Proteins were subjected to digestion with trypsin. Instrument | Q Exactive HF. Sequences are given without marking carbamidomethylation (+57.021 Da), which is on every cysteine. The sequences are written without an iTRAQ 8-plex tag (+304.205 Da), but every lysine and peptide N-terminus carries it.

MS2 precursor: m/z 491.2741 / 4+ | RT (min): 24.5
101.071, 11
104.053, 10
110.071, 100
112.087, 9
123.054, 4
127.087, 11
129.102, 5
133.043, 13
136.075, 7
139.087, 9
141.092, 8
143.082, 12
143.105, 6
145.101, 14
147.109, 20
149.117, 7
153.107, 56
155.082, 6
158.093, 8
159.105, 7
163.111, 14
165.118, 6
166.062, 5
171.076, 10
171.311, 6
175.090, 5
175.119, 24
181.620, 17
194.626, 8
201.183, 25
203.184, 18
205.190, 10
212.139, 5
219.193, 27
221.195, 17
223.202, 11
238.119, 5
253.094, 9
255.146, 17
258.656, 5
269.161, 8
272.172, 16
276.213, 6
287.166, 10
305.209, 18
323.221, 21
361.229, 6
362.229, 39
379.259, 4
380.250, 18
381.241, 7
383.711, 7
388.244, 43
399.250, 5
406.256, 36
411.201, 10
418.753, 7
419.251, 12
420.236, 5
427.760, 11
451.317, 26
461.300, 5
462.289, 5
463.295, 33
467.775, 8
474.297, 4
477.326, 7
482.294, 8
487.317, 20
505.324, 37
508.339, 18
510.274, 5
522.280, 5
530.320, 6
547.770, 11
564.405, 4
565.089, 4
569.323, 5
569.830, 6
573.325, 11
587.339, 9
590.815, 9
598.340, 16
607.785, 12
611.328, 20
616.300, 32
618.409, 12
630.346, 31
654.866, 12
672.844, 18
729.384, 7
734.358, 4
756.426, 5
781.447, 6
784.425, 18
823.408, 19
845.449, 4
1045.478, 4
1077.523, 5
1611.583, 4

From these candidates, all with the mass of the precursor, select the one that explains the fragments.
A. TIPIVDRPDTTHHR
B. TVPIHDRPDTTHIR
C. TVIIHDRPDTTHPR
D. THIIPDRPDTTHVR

C

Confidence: 99%
Peaks accounted for:
mz,ion
110.071,immonium H
112.087,immonium R-NH3
158.093,y1-NH3
175.119,y1
255.146,y2-NH3
272.172,y2
406.256,b1
411.201,y10+++
477.326,a2
487.317,b2-H2O
505.324,b2
510.274,y4
522.280,int IHDR
547.770,y9++
607.785,y10-NH3++
611.328,y5
616.300,y10++
618.409,b3
672.844,y11++
729.384,y12++
823.408,y7
1077.523,y9-NH3